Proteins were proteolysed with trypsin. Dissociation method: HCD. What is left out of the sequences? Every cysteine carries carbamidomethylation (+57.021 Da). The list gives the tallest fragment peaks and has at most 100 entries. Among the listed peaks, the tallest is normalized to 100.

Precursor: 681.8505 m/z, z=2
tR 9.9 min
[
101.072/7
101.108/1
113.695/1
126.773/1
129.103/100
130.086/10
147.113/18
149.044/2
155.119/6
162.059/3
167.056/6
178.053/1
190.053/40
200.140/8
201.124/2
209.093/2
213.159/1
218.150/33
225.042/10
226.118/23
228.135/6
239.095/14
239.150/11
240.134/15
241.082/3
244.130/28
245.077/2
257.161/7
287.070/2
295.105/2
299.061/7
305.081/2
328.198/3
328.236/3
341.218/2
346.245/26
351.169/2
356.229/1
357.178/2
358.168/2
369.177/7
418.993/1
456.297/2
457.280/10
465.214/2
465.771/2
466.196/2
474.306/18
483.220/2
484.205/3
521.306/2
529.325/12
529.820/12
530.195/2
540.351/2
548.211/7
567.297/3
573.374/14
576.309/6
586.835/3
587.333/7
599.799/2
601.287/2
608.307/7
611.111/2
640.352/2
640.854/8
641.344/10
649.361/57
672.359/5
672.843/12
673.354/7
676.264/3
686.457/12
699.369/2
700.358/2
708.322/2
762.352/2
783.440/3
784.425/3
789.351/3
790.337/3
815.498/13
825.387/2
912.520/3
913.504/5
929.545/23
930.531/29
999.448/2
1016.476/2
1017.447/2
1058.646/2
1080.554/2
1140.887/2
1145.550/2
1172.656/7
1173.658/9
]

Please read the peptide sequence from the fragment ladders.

Precursor (2+) at m/z 681.8505: neutral mass 1361.686 Da.

In the y series, reading runs from the C-terminus and begins at water plus a proton (19.018):
y1 147.113: +128.095 = K
y2 218.150: +71.037 = A
y3 346.245: +128.095 = K
y4 474.306: +128.061 = Q
y5 573.374: +99.068 = V
y6 686.457: +113.083 = L/I
y7 815.498: +129.041 = E
y8 929.545: +114.047 = N
y10 1172.656: +243.111 = maybe D + K, or G + W; order not shown
From the last y ion up to MH+: 190.04 = M(+15.99) with the terminal +43.01

b series read N-terminus first; origin at a proton (1.007):
b? 548.211: +547.204 = a gap, left open
b? 790.337: +242.126 = maybe E + L/I, or K + N; order not shown
b? 1145.550: +355.213 = a gap, left open
Whole peptide (MH+, less water) minus the last b ion: 199.13 = maybe A + K; order not shown

The steps fix (carb)-M(ox)[243.111]NELVQKAK, where a mass stands for residues that they leave open. Read L as L or I.

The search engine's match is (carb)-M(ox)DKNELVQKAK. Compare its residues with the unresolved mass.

Gap 243.111 -> DK (243.122)
Its calculated mass is 1361.697 Da, and the precursor gives 1361.686.

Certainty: 0.90
Fragment ions: 129.10 y1-H2O | 218.15 y2 | 346.25 y3 | 929.55 y8 | 147.11 y1 | 474.31 y4 | 573.37 y5 | 815.50 y7 | 686.46 y6 | 672.84 prec-H2O^2 | 529.33 y9^2 | 130.09 y1-NH3 | 457.28 y4-NH3 | 1173.66 y10 iso1 | 200.14 y2-H2O | 101.07 immonium Q | 1172.66 y10 | 673.35 prec-NH3^2 | 548.21 b4 | 912.52 y8-NH3 | 586.84 y10^2 | 790.34 b6 | 328.24 y3-H2O | 328.20 internal-QKA | 999.45 b8-H2O | 599.80 b10-H2O^2 | 357.18 internal-NEL | 456.30 y4-H2O | 1145.55 b9 | 530.20 b4-H2O | 201.12 y2-NH3 | 341.22 internal-LVQ | 356.23 internal-VQK | 101.11 immonium K